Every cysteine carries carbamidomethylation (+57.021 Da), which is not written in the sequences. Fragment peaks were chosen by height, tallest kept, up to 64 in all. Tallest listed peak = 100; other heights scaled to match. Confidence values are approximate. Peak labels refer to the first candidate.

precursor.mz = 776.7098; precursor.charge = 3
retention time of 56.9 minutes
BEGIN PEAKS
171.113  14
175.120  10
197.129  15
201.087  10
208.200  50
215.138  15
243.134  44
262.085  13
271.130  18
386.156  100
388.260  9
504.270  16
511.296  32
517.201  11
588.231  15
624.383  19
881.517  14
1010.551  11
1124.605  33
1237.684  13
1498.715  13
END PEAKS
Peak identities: y4+ 511.30, y5+ 624.38, y8+ 881.52, y9+ 1010.55, y10+ 1124.61, y11+ 1237.68, b2+ 271.13, b3+ 386.16, b4+ 517.20, b5+ 588.23, a2+ 243.13, int LT-H2O 197.13, int AE 201.09, int LT 215.14, int TC 262.09
ID: (ac)-VEDMAELTCLNEASVLHNLK
Confidence in the match: 0.90
Modifications: acetylation on the N-terminus; Formula: C98H162N26O35S2; Calculated mass: 2327.1137 Da; Error: -2.6 ppm; Explained intensity: 76%; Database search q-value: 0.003; Precursor neutral mass: 2327.108 Da; Residues the ladder does not order: V1-E2, E6-C9, A13-V15, H17-K20

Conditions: Sampled organism(s): Homo sapiens. Cleavage enzyme: trypsin. Recorded with HCD fragmentation (instrument: Q Exactive HF).